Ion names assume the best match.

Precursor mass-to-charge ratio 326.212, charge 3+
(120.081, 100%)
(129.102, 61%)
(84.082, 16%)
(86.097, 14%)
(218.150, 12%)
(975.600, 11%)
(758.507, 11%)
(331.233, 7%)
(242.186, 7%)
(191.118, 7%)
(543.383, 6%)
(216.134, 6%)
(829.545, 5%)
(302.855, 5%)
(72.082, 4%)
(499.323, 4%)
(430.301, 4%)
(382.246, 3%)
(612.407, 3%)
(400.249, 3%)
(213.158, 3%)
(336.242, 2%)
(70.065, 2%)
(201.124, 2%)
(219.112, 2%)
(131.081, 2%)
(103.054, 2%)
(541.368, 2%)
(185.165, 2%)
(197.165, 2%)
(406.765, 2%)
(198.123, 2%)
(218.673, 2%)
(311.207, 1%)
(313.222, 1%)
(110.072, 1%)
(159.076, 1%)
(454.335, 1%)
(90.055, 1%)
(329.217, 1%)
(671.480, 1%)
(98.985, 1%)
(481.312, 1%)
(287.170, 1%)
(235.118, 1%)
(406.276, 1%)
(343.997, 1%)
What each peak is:
y1	90.055
y2	218.150
y3	331.233
y4	430.301
y5	543.383
y6	671.480
y6(2+)	336.242
y7	758.507
y8	829.545
b2	219.112
y2-NH3	201.124
y3-H2O	313.222
y8-H2O(2+)	406.276
y8-NH3(2+)	406.765
a2	191.118
internal AS-CO	131.081
internal AS	159.076
internal LV-CO	185.165
internal SK-H2O	198.123
internal LV	213.158
internal SK	216.134
internal KL	242.186
internal ASK	287.170
internal SKL-H2O	311.207
internal SKL	329.217
internal KLVL	454.335
immonium V	72.082
immonium K-NH3	84.082
immonium L/I	86.097
immonium F	120.081
Matches:
1. FASKLVLKA, probability 99%
Molecular formula: C47H81N11O11; Explained intensity: 68%; Backbone bonds with an ion: 8 of 8; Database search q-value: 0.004; Species: Homo sapiens; Neutral mass: 975.614 Da; Residues the ladder does not order: none

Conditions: The sample is from Homo sapiens. Sample conditions: extract: MHC class I immunoprecipitated peptides. Keep in mind that nobody digested this sample with a protease before measuring it. Spectra were acquired on orbitrap.